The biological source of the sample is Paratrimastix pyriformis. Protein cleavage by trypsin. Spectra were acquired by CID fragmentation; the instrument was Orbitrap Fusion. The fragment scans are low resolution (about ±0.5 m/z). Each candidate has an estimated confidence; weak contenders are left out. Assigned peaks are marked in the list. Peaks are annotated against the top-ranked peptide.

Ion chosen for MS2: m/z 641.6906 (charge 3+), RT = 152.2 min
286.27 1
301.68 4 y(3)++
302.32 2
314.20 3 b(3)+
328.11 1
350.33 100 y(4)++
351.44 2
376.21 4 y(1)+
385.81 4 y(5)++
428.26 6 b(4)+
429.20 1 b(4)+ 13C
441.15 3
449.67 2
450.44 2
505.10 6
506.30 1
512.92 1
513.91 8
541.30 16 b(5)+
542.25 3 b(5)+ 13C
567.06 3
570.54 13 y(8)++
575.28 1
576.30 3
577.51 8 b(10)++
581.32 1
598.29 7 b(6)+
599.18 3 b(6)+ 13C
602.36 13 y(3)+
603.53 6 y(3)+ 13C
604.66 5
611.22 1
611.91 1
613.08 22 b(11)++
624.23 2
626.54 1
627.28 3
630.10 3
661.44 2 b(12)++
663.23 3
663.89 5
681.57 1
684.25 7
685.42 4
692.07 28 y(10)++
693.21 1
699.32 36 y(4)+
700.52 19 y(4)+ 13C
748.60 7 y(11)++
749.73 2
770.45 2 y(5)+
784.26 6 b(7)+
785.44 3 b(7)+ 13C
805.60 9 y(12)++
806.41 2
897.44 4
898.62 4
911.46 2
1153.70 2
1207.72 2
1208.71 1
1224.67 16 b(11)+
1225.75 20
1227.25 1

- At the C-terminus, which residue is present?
  K, that is, lysine.

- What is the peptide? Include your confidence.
    (+42.01)-SALNLGWLQQAPPEK(+229.16) (firm)

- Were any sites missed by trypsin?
  Count: 0.